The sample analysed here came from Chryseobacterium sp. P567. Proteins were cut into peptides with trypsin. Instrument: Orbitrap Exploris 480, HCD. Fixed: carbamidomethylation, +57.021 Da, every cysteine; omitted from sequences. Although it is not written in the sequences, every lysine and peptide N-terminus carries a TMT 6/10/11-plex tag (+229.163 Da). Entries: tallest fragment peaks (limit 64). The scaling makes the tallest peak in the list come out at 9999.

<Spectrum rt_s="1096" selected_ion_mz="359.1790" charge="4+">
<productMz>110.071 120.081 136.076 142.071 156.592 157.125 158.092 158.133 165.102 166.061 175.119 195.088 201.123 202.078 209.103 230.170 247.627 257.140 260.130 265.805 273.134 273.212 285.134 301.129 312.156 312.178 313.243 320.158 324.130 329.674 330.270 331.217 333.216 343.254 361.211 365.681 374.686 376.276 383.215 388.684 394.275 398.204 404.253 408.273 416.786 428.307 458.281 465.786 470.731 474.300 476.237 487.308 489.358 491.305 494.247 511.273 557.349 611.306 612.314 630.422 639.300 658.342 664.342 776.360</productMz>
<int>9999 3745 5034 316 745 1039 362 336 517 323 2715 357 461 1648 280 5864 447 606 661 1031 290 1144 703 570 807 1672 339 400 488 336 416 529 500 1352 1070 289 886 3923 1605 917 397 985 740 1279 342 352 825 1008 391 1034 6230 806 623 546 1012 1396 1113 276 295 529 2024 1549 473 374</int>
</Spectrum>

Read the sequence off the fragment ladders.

The precursor's neutral mass is 1432.687 Da, given m/z 359.1790 and charge 4+.

y-ion ladder, read starting at the C-terminus, from H2O plus a proton (19.018):
y1 175.119: +156.101 = R
y2 312.178: +137.059 = H
y3 383.215: +71.037 = A
y4 511.273: +128.058 = Q
y5 658.342: +147.069 = F
Delta (MH+ - last y): 775.35 = an open gap

b ladder as read from the N-terminus, with a proton (1.007) as the base:
b1 361.211: +360.204 = M with the terminal +229.16
b2 476.237: +115.026 = possibly D
b3 639.300: +163.063 = Y
b4 776.360: +137.060 = H

That gives M[gap 115.026]YHFQAHR; these steps do not settle the rest.

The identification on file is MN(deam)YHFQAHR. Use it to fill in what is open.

The gap of 115.026 is N(deam), calculated 115.027.
Whole peptide: calculated 1432.687 Da, measured 1432.687.

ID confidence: 0.99
Fragment ions: 110.071 H immonium, 120.081 F immonium, 136.076 Y immonium, 156.592 y2^2, 158.092 y1-NH3, 175.119 y1, 209.103 AH internal, 230.170 whole tag, 247.627 y4-NH3^2, 257.140 HF-CO internal, 265.805 y6^3, 273.134 YH-CO internal, 285.134 HF internal, 301.129 YH internal, 312.178 y2, 320.158 y7^3, 329.674 y5^2, 333.216 a1, 361.211 b1, 383.215 y3, 388.684 b4^2, 398.204 y6^2, 476.237 b2, 494.247 y4-NH3, 511.273 y4, 611.306 a3, 639.300 b3, 658.342 y5, 776.360 b4